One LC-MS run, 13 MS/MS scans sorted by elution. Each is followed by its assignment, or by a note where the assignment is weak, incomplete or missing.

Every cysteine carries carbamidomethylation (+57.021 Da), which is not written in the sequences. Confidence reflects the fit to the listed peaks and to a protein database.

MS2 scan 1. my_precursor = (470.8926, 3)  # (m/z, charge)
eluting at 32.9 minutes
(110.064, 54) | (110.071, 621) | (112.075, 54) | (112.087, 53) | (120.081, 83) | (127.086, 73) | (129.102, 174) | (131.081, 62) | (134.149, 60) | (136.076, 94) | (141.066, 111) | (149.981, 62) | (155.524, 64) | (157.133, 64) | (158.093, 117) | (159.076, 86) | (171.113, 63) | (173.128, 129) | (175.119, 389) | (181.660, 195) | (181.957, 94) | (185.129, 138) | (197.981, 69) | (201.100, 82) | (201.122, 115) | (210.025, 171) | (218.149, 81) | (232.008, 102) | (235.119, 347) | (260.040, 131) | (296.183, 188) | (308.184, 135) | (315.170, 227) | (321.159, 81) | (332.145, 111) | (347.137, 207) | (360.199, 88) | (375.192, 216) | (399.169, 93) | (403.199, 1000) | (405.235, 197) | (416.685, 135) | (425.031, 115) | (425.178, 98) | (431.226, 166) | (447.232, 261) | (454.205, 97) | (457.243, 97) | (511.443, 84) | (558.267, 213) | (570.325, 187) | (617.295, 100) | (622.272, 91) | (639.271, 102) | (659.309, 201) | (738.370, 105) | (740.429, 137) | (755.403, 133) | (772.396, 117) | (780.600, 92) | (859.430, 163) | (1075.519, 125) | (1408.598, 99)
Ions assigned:
y1 +R 175.119
y3 +AN 360.199
y4 +S 447.232
y5 +E(-18.01) 558.267
y6 +T 659.309
y7 +L 772.396
y8 +S 859.430
b2 +HP 235.119
b6 639.271
y1-NH3 158.093
H immonium 110.071
R-NH3 immonium 112.087
ID: HPTTDSLTE(-18.01)SANR
Probability correct: 0.70
Alternative assignments: HPTTDSLT(-18.01)ESANR (prob. 0.15)
From protein: Conserved protein (Rv0831c, O53842)
Protein positions: 25-37

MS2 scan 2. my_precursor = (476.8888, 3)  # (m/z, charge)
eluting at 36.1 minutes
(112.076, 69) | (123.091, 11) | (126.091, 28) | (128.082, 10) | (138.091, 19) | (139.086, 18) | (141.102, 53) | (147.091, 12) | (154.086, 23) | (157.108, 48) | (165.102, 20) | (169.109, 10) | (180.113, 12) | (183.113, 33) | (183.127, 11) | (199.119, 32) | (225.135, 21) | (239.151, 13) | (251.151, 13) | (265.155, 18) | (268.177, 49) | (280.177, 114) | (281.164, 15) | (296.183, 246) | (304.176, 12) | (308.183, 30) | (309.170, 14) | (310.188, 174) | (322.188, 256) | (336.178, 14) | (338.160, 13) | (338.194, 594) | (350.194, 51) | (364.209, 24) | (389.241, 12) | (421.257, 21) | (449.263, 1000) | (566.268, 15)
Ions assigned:
y4 566.268
y1-H2O 157.108
a2 141.102
ID: APHTEEPTNW(+3.99)SR
Probability correct: 0.35
Alternative assignments: none close

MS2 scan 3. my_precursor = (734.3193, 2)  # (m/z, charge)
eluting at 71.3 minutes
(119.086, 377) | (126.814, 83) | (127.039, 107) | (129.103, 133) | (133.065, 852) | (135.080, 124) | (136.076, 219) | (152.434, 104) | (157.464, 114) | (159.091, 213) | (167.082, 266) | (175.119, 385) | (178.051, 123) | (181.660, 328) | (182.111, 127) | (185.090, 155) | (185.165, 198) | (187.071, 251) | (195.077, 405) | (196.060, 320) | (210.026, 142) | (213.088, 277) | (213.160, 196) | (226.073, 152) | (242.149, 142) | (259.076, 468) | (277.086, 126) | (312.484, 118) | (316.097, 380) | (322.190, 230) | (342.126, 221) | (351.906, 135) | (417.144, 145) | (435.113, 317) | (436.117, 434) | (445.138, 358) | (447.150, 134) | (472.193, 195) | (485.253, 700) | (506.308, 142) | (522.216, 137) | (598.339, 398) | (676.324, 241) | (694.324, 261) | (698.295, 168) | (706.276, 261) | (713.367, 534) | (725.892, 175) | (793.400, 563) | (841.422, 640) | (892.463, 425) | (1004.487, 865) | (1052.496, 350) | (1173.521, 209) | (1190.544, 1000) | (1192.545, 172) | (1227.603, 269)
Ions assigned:
y1 +R 175.119
y2 +F 322.190
y3 +Y 485.253
y4 +I 598.339
y5 +D 713.367
y6 +Q 841.422
y7 +Y 1004.487
y9 +GE 1190.544
b2 +EM(+15.99) 277.086
y9-NH3 1173.521
b2-CH4SO 213.088
b2-H2O 259.076
b3-H2O 316.097
b4-H2O 445.138
Y immonium 136.076
ID: EM(+15.99)GEYQDIYFR with an M+1 precursor
Probability correct: 0.99
Alternative assignments: none close
Cleavages seen: 8 of 10
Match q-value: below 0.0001
From protein: L-cysteine:1D-myo-inositol 2-amino-2-deoxy-alpha-D-glucopyranoside ligase (mshC, P9WJM9)
Protein positions: 155-165
Residues the ladder does not order: E1-M2, G3-E4

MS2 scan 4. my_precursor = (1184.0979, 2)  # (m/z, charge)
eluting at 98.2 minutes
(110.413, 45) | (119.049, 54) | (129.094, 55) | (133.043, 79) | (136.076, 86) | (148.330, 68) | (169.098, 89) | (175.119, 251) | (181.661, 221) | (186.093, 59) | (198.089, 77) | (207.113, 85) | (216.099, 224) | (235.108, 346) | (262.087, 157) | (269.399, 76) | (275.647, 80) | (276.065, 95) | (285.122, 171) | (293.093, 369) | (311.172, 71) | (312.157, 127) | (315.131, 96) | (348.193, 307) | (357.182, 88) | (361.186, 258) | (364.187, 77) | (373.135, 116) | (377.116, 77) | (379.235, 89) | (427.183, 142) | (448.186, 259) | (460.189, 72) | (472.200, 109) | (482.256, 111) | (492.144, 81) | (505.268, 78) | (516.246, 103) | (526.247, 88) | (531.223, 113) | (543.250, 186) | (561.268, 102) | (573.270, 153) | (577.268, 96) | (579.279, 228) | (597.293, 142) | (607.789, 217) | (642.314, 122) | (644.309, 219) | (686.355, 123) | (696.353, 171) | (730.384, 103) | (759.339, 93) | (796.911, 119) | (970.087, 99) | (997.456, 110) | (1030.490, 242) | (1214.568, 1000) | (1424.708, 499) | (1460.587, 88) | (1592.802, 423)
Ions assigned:
y1 +R 175.119
y3 +AD 361.186
y5 +TD 577.268
y9 1030.490
y11 +PS 1214.568
y11++ 607.789
y13 +PL 1424.708
y15 +PA 1592.802
y15++ 796.911
b2 +YA 235.108
b3 +L 348.193
b7-H2O 686.355
a2 207.113
AP internal 169.098
AAPA internal 311.172
N(+0.98)GAA internal 315.131
PAPL internal 379.235
Y immonium 136.076
ID: YALLN(+0.98)GAAPAPLPSPNELTDADR
Probability correct: 0.90
Alternative assignments: none close
Cleavages seen: 9 of 22
From protein: Valine--tRNA ligase (valS, P9WFS9)
Protein positions: 600-622
Residues the ladder does not order: Y1-A2, L4-A8, P9-A10, P11-L12, P13-S14, P15-L18, T19-D20, A21-D22

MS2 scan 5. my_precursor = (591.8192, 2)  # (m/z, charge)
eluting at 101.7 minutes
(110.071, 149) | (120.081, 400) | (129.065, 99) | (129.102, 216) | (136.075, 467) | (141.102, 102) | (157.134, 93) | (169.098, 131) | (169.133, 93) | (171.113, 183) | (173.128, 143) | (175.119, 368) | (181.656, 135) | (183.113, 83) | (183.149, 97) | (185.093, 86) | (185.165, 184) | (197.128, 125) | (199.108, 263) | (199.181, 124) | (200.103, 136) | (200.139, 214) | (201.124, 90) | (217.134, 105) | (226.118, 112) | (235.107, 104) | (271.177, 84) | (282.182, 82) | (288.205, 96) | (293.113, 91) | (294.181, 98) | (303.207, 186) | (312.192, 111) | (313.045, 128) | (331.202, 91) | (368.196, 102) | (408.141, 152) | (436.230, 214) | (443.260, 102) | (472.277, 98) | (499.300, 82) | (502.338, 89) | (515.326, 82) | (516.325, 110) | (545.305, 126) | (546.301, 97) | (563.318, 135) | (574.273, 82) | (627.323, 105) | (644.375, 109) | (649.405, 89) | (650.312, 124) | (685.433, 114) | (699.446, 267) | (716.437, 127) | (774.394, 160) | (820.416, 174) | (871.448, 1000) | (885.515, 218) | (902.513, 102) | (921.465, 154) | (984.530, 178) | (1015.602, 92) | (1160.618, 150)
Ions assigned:
y1 +R 175.119
y4 +YVW(+3.99) 627.323
y5 +F 774.394
y6 +P 871.448
y6++ 436.230
y7 +L 984.530
b2 +TP 199.108
b3 +L 312.192
b3-H2O 294.181
a2 171.113
F immonium 120.081
Y immonium 136.075
ID: TPLPFYVW(+3.99)R
Probability correct: 0.85
Alternative assignments: none close
Cleavages seen: 5 of 8
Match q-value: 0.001
From protein: Haloalkane dehalogenase 1 (dhmA1, P9WMS3)
Protein positions: 157-165
Residues the ladder does not order: T1-P2, Y6-W8

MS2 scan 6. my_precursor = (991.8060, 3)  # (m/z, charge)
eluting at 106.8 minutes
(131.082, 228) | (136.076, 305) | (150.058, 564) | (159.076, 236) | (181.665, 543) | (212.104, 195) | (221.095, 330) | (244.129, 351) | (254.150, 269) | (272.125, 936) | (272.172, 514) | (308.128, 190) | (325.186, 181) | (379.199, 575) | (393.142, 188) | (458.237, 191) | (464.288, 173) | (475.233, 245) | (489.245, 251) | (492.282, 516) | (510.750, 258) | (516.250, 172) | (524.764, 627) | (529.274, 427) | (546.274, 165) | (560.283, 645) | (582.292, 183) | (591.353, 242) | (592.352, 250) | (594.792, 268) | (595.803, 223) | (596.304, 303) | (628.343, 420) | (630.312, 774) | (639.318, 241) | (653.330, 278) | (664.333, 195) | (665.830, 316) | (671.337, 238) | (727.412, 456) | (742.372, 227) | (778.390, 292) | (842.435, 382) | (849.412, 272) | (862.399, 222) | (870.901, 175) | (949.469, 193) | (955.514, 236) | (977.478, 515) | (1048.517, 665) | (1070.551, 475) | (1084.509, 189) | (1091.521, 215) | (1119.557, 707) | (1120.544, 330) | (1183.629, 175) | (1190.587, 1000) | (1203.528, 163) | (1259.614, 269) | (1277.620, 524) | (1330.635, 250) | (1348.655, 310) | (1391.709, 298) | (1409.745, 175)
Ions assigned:
y1 +M 150.058
y2 +A 221.095
y3 +S 308.128
y11 1091.521
b6 664.333
b7 +N 778.390
b8 +A 849.412
b9 +Q 977.478
b9++ 489.245
b10 +A 1048.517
b10++ 524.764
b11 +A 1119.557
b11++ 560.283
b12 +A 1190.587
b12++ 595.803
b13 +S 1277.620
b13++ 639.318
b14 +A 1348.655
b17++ +YND 870.901
b10-NH3++ 516.250
b13-H2O 1259.614
b13-H2O++ 630.312
b14-H2O 1330.635
b14-H2O++ 665.830
b17-NH3++ 862.399
AS-CO internal 131.082
AS internal 159.076
TAA internal 244.129
YND internal 393.142
Y immonium 136.076
b12++ iso1 596.304
ID: VNEALHNAQAAASAYNDAAGEQLTAALSAM
Probability correct: 0.90
Alternative assignments: none close
Cleavages seen: 14 of 29
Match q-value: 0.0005
From protein: ESX-1 secretion-associated protein EspL (espL, P9WJB9)
Protein positions: 77-106
Residues the ladder does not order: V1-H6, Y15-D17, G20-L27

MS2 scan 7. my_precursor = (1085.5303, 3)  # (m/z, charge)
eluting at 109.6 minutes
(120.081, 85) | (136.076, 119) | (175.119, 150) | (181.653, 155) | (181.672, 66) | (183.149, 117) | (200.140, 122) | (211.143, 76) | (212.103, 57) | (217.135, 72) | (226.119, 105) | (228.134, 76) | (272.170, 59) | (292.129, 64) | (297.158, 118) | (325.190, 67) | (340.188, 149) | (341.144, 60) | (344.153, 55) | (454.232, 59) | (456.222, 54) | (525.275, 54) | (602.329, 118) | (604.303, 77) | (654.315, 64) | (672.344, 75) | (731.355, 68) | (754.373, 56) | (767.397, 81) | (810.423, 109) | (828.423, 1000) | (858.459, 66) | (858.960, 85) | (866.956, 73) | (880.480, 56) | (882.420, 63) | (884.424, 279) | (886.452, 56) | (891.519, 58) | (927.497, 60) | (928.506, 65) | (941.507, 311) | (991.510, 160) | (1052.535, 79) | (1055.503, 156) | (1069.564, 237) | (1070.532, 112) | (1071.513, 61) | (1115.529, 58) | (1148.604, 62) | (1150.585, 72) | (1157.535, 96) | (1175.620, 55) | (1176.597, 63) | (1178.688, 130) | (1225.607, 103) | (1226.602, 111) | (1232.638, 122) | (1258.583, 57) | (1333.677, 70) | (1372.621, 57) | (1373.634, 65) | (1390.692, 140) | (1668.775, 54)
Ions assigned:
y1 +R 175.119
y2 +P 272.170
y6 672.344
y8 +PD 884.424
y10 +SW 1157.535
y11 +T 1258.583
y12 +N 1372.621
y15 +PQA 1668.775
b2 +LP 211.143
b4 +DQ 454.232
b7 +LAE 767.397
b8 +I 880.480
b11 +DTE 1225.607
a2 183.149
PQA internal 297.158
VPQ internal 325.190
PDQ internal 341.144
F immonium 120.081
b11 iso1 1226.602
y12 iso1 1373.634
ID: LPDQLAEIDTELFVPQANTSWPDNTGQPR with an M+2 precursor
Probability correct: 0.85
Alternative assignments: none close
Cleavages seen: 13 of 28
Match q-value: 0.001
From protein: Mycolipanoate synthase (msl3, A0A089QRB9)
Protein positions: 380-408
Residues the ladder does not order: L1-P2, D3-Q4, L5-E7, D9-E11, L12-V14, P15-A17, S20-W21, P22-D23, N24-Q27

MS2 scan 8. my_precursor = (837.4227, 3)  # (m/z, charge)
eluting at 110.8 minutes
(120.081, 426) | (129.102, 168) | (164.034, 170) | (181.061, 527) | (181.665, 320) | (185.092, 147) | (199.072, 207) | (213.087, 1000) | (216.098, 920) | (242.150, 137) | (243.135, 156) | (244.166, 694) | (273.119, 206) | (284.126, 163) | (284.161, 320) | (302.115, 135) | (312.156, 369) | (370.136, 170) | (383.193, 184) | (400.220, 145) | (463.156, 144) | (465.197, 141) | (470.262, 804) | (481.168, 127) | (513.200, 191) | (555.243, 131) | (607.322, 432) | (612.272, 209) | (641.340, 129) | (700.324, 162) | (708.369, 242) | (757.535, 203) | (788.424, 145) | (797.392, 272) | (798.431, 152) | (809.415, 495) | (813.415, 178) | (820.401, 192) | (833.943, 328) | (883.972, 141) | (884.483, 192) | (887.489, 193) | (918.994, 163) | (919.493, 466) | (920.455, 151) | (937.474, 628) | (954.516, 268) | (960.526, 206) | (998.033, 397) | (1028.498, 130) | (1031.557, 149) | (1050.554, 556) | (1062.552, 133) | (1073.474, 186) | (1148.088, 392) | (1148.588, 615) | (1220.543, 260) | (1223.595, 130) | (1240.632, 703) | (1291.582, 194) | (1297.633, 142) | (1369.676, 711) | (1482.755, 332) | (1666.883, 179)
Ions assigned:
y2 +PK 244.166
y4 +PE 470.262
y5 +H 607.322
y6 +T 708.369
y7 +T 809.415
y8 +Q 937.474
y9 +L 1050.554
y10 +W(+3.99) 1240.632
y11 +E 1369.676
y12 +L 1482.755
y13++ +L 798.431
y14 +A 1666.883
y14++ 833.943
y16++ +AV 918.994
y17++ +A 954.516
y18++ +S 998.033
y19++ +E 1062.552
y21++ +GN 1148.088
b2 +SQ 216.098
b3 +G 273.119
b11 1028.498
y1-H2O 129.102
y8-NH3 920.455
y10-NH3 1223.595
b2-NH3 199.072
b4-NH3 370.136
LQ internal 242.150
LE internal 243.135
y21++ iso1 1148.588
ID: SQGNESAAVALLEW(+3.99)LQTTHPEPK
Probability correct: 0.90
Alternative assignments: none close
Cleavages seen: 18 of 22
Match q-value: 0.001
From protein: ESX-1 secretion system protein EccA1 (eccA1, P9WPH9)
Protein positions: 218-240
Residues the ladder does not order: S1-Q2, A8-V9, P20-E21, P22-K23

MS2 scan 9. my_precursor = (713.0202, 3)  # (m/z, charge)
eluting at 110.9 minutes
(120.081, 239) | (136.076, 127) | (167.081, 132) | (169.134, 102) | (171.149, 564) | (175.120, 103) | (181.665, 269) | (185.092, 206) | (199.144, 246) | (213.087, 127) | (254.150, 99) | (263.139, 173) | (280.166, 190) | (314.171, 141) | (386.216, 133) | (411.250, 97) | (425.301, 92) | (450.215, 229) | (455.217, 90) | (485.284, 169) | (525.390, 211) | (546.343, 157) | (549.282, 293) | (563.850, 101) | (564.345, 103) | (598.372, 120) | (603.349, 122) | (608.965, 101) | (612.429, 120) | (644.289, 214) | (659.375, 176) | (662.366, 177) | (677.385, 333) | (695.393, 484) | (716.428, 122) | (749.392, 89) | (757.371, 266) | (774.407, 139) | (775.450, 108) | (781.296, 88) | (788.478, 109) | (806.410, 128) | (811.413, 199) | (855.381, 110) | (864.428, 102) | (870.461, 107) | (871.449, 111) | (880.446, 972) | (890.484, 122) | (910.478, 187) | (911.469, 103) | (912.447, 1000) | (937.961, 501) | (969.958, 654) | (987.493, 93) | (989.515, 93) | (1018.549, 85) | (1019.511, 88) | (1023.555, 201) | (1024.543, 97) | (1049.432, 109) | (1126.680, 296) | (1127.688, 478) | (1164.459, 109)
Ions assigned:
y1 +R 175.120
y4 +GAM(+15.99) 450.215
y5 +V 549.282
y6 +I 662.366
y7 +L 775.450
y8 +D 890.484
y9 +Q 1018.549
y14++ 806.410
y16++ +PD 912.447
y17++ +D 969.958
y18++ +V 1019.511
b2 +VV 199.144
b3 +D 314.171
y4-CH4SO 386.216
y5-CH4SO 485.284
y6-CH4SO 598.372
y14-CH4SO++ 774.407
y16-CH4SO++ 880.446
y17-CH4SO++ 937.961
y18-CH4SO++ 987.493
a2 171.149
ID: VVDPDDIETLQDLIVGAM(+15.99)R and a sodium ion in place of a proton (+21.982 Da), position not fixed by the fragments
Probability correct: 0.90
Alternative assignments: none close
From protein: Nucleoid-associated protein Rv3716c (Rv3716c, P9WNR9)
Protein positions: 61-79

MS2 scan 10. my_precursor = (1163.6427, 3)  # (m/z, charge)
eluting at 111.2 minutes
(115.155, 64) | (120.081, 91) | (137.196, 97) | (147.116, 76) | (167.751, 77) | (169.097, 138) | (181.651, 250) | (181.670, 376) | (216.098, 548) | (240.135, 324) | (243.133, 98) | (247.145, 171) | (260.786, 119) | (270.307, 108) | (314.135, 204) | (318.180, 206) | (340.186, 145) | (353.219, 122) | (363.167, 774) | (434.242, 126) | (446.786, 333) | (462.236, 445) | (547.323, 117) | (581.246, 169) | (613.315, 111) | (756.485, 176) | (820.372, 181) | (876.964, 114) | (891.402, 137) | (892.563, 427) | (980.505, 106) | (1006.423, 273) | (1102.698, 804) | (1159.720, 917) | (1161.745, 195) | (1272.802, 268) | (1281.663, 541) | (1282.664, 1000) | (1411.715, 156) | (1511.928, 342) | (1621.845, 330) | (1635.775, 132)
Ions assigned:
y8 892.563
y8++ 446.786
y10 +PL 1102.698
y11 +G 1159.720
y12 +I 1272.802
y15 +PAA 1511.928
b2 +VF 247.145
b3 +A 318.180
PAA internal 240.135
DPT internal 314.135
PAAI internal 353.219
F immonium 120.081
ID: VFAIKPPCPEPAAADPTDVPAAIGPLPPVTLLPR with an M+1 precursor
Probability correct: 0.60
Alternative assignments: none close

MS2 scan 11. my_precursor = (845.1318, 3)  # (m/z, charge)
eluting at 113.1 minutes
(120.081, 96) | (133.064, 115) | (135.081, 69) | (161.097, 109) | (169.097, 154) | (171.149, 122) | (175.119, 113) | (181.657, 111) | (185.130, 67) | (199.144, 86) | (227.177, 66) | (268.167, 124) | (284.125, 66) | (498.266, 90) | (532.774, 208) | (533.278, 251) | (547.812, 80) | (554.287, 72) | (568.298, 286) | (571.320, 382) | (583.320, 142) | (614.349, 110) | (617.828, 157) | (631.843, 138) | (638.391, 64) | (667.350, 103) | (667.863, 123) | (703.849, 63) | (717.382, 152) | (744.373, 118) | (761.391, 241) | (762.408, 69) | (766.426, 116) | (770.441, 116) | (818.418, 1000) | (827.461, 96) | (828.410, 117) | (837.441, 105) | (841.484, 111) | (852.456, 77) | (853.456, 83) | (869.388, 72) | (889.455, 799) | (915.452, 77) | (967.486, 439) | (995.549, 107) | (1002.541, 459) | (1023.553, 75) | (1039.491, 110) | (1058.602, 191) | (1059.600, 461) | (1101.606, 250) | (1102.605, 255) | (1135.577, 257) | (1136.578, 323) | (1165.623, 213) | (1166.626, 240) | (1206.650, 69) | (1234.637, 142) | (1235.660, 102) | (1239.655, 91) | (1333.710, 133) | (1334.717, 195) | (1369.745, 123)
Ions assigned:
y1 +R 175.119
y5 571.320
y6 +W(+3.99) 761.391
y7 +G 818.418
y8 +A 889.455
y9 +L 1002.541
y10 +V 1101.606
b2 +VV 199.144
b7 638.391
b12 1165.623
b14 +PA 1333.710
y5-NH3 554.287
y6-NH3 744.373
a2 171.149
PAV internal 268.167
DPA internal 284.125
y10 iso1 1102.605
b12 iso1 1166.626
b14 iso1 1334.717
ID: VVPGTALQGNLDPAVVLAGW(+3.99)PAVER
Probability correct: 0.40
Alternative assignments: none close

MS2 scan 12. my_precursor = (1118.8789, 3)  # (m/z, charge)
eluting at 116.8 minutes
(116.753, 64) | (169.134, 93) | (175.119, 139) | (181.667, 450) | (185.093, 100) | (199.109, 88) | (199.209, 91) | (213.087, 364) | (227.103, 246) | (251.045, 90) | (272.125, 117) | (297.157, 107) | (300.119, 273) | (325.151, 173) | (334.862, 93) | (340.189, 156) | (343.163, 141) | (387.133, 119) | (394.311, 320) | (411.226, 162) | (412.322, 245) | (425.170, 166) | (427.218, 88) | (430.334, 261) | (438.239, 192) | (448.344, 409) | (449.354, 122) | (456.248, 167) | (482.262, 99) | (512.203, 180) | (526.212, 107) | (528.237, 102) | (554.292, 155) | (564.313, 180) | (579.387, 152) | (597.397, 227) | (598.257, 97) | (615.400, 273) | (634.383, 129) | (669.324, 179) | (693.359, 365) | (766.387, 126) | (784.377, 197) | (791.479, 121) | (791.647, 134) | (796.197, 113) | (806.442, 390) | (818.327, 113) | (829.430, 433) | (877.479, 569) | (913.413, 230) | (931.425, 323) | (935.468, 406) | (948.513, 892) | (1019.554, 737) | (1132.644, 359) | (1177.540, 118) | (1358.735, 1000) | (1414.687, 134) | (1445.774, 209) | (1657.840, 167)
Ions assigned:
y1 +R 175.119
y4 +EFI 564.313
y5 +E 693.359
y6 +L 806.442
y7 +A 877.479
y8 +A 948.513
y9 +A 1019.554
y10 +L 1132.644
y12 +PE 1358.735
y13 +S 1445.774
y15 +PD 1657.840
y15++ 829.430
y17++ +PD 935.468
b3 +EAA 272.125
b4 +A 343.163
b5 +L 456.248
b8 +AEQ 784.377
b9 +M(+15.99) 931.425
b4-H2O 325.151
b5-H2O 438.239
b8-H2O 766.387
b9-H2O 913.413
SP internal 185.093
PE-CO internal 199.109
PD internal 213.087
PE internal 227.103
AGAP internal 297.157
PDS internal 300.119
PEL internal 340.189
PELA internal 411.226
PDPD internal 425.170
SPEL internal 427.218
PELAA internal 482.262
PDPDS internal 512.203
PDSPE internal 526.212
ID: EAAALAEQM(+15.99)PVTGAGAPDPDSPELAAALEEFIR with an M+1 precursor
Probability correct: 0.99
Alternative assignments: none close
Cleavages seen: 17 of 32
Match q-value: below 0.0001
From protein: Uncharacterized protein (Rv0613c, I6Y897)
Protein positions: 763-795
Residues the ladder does not order: E1-A3, A6-Q8, P10-A16, P17-D18, P19-D20, P22-E23, E30-I32

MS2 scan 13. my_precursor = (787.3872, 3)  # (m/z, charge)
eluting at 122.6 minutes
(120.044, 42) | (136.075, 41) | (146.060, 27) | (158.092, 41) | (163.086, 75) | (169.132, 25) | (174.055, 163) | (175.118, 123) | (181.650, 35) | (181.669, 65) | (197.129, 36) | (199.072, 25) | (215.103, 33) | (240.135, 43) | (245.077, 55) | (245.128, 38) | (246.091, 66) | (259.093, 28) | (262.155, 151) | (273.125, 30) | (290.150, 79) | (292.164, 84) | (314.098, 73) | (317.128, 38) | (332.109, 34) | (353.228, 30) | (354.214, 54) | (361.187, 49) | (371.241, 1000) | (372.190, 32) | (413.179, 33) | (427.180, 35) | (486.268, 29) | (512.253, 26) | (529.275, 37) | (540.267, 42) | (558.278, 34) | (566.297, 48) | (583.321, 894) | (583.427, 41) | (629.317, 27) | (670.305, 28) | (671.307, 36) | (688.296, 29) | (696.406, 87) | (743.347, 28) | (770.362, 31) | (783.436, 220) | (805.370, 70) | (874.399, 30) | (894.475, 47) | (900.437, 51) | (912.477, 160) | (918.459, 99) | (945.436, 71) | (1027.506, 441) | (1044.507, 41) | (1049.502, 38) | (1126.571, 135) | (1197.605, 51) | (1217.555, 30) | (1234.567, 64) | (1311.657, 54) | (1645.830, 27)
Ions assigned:
y1 +R 175.118
y3 +PV 371.241
y4 +D 486.268
y5 +P 583.321
y5++ 292.164
y6 +I 696.406
y7 +S 783.436
y8 +E 912.477
y9 +D 1027.506
y10 +V 1126.571
y11 +A 1197.605
y12 +N 1311.657
b2 +W(+3.99)V 290.150
b3 +A 361.187
b7 805.370
b8 +L 918.459
b9 +M 1049.502
b11 +NA 1234.567
y1-NH3 158.092
y3-H2O 353.228
y3-NH3 354.214
y5-NH3 566.297
y8-H2O 894.475
b5-H2O 529.275
b8-H2O 900.437
b11-NH3 1217.555
a1 163.086
a2 262.155
PV-CO internal 169.132
PV internal 197.129
VD internal 215.103
DE internal 245.077
MN internal 246.091
EE internal 259.093
DES-H2O internal 314.098
MNA internal 317.128
DES internal 332.109
ID: W(+3.99)VASVEELMNAVDESIPDPVR
Probability correct: 0.90
Alternative assignments: none close
Cleavages seen: 15 of 20
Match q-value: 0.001
From protein: Elongation factor Tu (tuf, P9WNN1)
Protein positions: 186-206
Residues the ladder does not order: W1-V2, S4-E7, P19-V20

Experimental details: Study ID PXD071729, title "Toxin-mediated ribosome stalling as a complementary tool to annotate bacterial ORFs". organism=Mycobacterium tuberculosis H37Rv. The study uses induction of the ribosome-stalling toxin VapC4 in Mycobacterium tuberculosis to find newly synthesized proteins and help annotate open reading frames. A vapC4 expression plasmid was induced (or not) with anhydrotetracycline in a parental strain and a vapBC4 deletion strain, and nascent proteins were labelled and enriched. The digesting enzyme was trypsin. What were the spectra measured on? Orbitrap Eclipse.